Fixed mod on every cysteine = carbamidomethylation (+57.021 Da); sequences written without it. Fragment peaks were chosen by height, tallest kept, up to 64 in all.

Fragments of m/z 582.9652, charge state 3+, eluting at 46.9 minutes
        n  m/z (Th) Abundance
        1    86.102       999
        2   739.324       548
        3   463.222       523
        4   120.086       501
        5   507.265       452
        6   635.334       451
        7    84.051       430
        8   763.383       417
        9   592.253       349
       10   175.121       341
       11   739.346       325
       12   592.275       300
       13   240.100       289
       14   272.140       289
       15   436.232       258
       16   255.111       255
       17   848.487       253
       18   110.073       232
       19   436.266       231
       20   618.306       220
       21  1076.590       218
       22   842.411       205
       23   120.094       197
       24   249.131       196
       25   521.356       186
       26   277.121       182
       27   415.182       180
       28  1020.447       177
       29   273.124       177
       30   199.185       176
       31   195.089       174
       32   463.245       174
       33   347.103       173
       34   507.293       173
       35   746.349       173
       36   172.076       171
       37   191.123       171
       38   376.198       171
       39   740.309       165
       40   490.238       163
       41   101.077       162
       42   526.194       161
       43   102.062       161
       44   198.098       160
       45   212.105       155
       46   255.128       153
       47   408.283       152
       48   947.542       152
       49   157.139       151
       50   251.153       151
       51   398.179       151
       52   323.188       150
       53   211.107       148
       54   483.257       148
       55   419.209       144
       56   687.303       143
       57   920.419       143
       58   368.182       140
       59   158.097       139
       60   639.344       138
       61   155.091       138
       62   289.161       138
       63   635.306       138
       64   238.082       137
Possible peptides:
#1 ALGNTAATNGLQQAFNR 0.90
Modified residues: none | Precursor error: -4.1 ppm | Intensity explained: 25% | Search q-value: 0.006 | Precursor neutral mass: 1745.874 Da
Peak labels: y1 (175.121), y2 (289.161), y3 (436.232), y4 (507.265), y5 (635.334), y6 (763.383), y1-NH3 (158.097), y2-NH3 (272.140), y3-NH3 (419.209), y4-NH3 (490.238), y5-NH3 (618.306), y6-NH3 (746.349), a2 (157.139), int GNT-H2O (255.111), int GNT (273.124)
Likely also present: KGHLILGEVEQDNGVFESSGGR, charge 4, m/z 582.79; its peaks: b3 (323.188), y4 (376.198), b4 (436.266), y5 (463.222), y6 (592.275), y7 (739.346), b8 (848.487)

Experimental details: Sample conditions: organism: Helicobacter pylori. Protein digestion was performed with trypsin.